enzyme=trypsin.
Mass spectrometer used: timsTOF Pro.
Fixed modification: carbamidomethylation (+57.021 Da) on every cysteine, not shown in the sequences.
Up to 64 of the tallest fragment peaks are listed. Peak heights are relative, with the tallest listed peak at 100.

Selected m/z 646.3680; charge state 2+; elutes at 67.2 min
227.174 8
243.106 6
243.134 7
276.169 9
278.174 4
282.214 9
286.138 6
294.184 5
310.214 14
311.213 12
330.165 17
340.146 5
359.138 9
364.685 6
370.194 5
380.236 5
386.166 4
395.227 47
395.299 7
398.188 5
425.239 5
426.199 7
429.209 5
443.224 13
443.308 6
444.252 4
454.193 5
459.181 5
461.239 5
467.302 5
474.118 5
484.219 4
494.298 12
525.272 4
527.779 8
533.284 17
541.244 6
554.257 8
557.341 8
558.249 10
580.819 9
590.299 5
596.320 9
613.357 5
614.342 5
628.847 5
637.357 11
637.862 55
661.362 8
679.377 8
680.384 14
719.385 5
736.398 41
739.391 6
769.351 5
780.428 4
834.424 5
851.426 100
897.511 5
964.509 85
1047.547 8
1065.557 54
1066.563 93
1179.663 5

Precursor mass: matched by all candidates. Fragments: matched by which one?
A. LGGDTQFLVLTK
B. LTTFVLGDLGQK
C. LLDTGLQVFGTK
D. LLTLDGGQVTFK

LLTLDGGQVTFK, listed as D.

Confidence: 99%
Annotated peaks:
| m/z | ion |
|---|---|
| 294.184 | y2 |
| 395.227 | y3 |
| 494.298 | y4 |
| 679.377 | y6 |
| 736.398 | y7 |
| 851.426 | y8 |
| 964.509 | y9 |
| 1065.557 | y10 |
| 533.284 | y10^2 |
| 227.174 | b2 |
| 613.357 | b6 |
| 897.511 | b9 |
| 276.169 | y2-H2O |
| 661.362 | y6-H2O |
| 1047.547 | y10-H2O |
| 580.819 | y11-H2O^2 |
| 310.214 | b3-H2O |
| 780.428 | b8-H2O |
| 637.357 | parent-H2O^2 |
| 637.862 | parent-NH3^2 |
| 243.106 | int(GGQ) |
| 286.138 | int(LDG) |
| 330.165 | int(TLD) |